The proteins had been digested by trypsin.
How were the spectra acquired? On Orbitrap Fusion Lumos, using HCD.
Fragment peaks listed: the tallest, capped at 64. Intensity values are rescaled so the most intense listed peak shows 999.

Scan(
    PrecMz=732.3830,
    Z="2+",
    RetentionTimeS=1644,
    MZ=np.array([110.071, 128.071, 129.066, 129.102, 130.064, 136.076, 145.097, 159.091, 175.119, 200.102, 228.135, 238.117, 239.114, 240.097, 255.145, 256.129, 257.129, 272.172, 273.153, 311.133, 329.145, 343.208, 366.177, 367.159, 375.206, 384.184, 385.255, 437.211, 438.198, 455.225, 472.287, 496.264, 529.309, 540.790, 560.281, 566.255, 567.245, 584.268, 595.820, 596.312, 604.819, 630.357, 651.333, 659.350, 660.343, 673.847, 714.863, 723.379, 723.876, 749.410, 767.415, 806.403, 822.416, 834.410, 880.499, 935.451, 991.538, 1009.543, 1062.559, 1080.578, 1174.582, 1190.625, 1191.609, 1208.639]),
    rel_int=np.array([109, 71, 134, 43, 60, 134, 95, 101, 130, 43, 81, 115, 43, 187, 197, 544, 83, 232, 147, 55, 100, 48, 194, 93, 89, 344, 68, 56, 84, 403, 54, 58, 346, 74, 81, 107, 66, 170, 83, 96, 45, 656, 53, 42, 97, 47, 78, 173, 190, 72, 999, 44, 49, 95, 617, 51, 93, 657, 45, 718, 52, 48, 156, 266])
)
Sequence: (+27.99)-VQQAELHTGSLPR (70%)
Measured neutral mass: 1462.751 Da
Annotated peaks:
110.071: immonium H
128.071: b1
175.119: y1
200.102: QA internal
228.135: a2
238.117: b2-H2O
239.114: HT internal
255.145: y2-NH3
256.129: b2
272.172: y2
311.133: QAE-H2O internal
329.145: QAE internal
366.177: b3-H2O
367.159: b3-NH3
375.206: y7-H2O^2+
384.184: b3
385.255: y3
437.211: b4-H2O
438.198: b4-NH3
455.225: b4
472.287: y4
529.309: y5
540.790: y10^2+
566.255: b5-H2O
567.245: b5-NH3
584.268: b5
595.820: y11-H2O^2+
596.312: y11-NH3^2+
604.819: y11^2+
630.357: y6
660.343: y12-NH3^2+
723.379: parent-H2O^2+
723.876: parent-NH3^2+
749.410: y7-H2O
767.415: y7
834.410: b7
880.499: y8
935.451: b8
991.538: y9-H2O
1009.543: y9
1062.559: y10-H2O
1080.578: y10
1174.582: b11-H2O
1190.625: y11-H2O
1191.609: y11-NH3
1208.639: y11